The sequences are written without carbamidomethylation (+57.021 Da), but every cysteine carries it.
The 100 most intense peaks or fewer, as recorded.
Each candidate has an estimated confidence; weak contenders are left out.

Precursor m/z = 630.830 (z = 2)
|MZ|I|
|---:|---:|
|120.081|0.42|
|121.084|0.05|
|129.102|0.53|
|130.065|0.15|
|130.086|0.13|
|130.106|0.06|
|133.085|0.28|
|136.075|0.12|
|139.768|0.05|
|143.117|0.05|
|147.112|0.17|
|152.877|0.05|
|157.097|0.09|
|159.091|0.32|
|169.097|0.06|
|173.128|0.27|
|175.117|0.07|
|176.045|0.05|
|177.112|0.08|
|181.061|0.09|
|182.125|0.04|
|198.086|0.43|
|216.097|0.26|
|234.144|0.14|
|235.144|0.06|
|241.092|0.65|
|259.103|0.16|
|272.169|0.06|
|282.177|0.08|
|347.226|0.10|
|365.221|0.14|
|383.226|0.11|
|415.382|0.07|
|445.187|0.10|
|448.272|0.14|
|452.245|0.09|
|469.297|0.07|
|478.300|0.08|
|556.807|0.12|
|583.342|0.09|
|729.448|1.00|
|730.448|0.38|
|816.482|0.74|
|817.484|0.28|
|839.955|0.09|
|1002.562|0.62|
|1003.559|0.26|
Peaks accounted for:
y(1) +K: 147.112
y(2) +S: 234.144
y(3) +I: 347.226
y(4) +T: 448.272
y(7) +PAL: 729.448
y(8) +S: 816.482
y(9) +W: 1002.562
b(2) +[Carbamyl]-SQ: 259.103
b(3) +W: 445.187
y(1)-H2O: 129.102
y(1)-NH3: 130.086
y(10)-H2O++: 556.807
b(2)-H2O: 241.092
PA internal: 169.097
PALT internal: 383.226
PALTIS internal: 583.342
W immonium: 159.091
y(1)-H2O 13C: 130.106
y(7) 13C: 730.448
y(8) 13C: 817.484
y(9) 13C: 1003.559
Possible identities:
- [Carbamyl]-SQWSPALTISK 99%
Chemical formula: C56H89N15O18; Intensity explained: 65%; Bonds covered: 7 of 10; Observed mass: 1259.645 Da; Order not fixed by the main ion series: S1-Q2, P5-L7

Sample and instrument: This sample is of Homo sapiens origin. Sample details: run type: fraction series; strain: HEK293; material: cells; dose: 1 mg peptide; fraction: 04. Digested with trypsin. Precursor fragmentation: HCD.